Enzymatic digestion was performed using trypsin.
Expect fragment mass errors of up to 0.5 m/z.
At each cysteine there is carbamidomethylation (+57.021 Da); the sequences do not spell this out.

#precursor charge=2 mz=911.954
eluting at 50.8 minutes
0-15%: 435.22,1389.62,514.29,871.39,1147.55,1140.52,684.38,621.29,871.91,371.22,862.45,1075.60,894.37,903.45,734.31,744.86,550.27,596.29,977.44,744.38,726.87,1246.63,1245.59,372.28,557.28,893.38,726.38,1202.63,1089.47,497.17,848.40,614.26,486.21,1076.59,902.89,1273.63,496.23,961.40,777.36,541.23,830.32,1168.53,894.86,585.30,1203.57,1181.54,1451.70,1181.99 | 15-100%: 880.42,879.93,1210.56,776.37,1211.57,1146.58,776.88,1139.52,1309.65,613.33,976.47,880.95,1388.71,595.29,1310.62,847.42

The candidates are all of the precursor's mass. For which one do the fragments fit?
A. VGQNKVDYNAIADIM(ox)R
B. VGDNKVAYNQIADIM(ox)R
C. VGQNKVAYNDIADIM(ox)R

VGDNKVAYNQIADIM(ox)R, listed as B. The counts of b and y ions that match are 9 for A, 19 for B and 9 for C.

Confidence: 0.99
Fragment assignments:
435.22 → y3
486.21 → a5
496.23 → b5-H2O
497.17 → b5-NH3
514.29 → b5
550.27 → y4
585.30 → a6
595.29 → b6-H2O
613.33 → b6
614.26 → b6 iso1
621.29 → y5
684.38 → b7
734.31 → y6
776.37 → y13^2
830.32 → b8-NH3
847.42 → b8
848.40 → b8 iso1
862.45 → y7
902.89 → parent-H2O^2
961.40 → b9
976.47 → y8
977.44 → y8 iso1
1089.47 → b10
1139.52 → y9
1140.52 → y9 iso1
1202.63 → b11
1203.57 → b11 iso1
1210.56 → y10
1211.57 → y10 iso1
1245.59 → a12
1273.63 → b12
1309.65 → y11
1310.62 → y11 iso1
1388.71 → b13
1389.62 → b13 iso1